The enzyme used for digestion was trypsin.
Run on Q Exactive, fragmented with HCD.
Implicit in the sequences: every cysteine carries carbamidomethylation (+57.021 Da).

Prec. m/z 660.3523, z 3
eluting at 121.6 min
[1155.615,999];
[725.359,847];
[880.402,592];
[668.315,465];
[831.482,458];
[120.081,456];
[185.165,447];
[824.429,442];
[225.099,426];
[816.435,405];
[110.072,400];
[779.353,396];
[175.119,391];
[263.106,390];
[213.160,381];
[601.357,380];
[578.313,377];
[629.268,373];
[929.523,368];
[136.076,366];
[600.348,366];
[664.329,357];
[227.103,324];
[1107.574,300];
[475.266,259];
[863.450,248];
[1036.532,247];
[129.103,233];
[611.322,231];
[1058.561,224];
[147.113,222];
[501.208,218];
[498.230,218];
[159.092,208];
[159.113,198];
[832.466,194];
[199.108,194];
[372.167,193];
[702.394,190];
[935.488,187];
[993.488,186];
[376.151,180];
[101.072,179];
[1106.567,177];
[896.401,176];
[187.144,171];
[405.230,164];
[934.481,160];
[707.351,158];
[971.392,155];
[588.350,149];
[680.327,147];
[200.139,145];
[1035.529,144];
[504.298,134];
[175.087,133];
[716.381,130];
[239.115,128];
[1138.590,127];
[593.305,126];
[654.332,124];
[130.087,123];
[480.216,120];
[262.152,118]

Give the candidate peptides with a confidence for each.
HTATSLNVPELNNINVSR, 0.90

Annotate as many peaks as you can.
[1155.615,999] y10;
[725.359,847] b7;
[880.402,592] ?;
[668.315,465] ?;
[831.482,458] ?;
[120.081,456] ?;
[185.165,447] ?;
[824.429,442] b8;
[225.099,426] ?;
[816.435,405] y7;
[110.072,400] imm. H;
[779.353,396] ?;
[175.119,391] y1;
[263.106,390] ?;
[213.160,381] ?;
[601.357,380] ?;
[578.313,377] y10^2;
[629.268,373] ?;
[929.523,368] y8;
[136.076,366] ?;
[600.348,366] ?;
[664.329,357] ?;
[227.103,324] ?;
[1107.574,300] ?;
[475.266,259] y4;
[863.450,248] ?;
[1036.532,247] ?;
[129.103,233] ?;
[611.322,231] b6;
[1058.561,224] y9;
[147.113,222] ?;
[501.208,218] ?;
[498.230,218] b5;
[159.092,208] ?;
[159.113,198] ?;
[832.466,194] ?;
[199.108,194] ?;
[372.167,193] ?;
[702.394,190] y6;
[935.488,187] ?;
[993.488,186] ?;
[376.151,180] ?;
[101.072,179] ?;
[1106.567,177] ?;
[896.401,176] ?;
[187.144,171] ?;
[405.230,164] ?;
[934.481,160] ?;
[707.351,158] b7-H2O;
[971.392,155] ?;
[588.350,149] y5;
[680.327,147] ?;
[200.139,145] ?;
[1035.529,144] ?;
[504.298,134] ?;
[175.087,133] ?;
[716.381,130] ?;
[239.115,128] b2;
[1138.590,127] y10-NH3;
[593.305,126] b6-H2O;
[654.332,124] ?;
[130.087,123] ?;
[480.216,120] b5-H2O;
[262.152,118] y2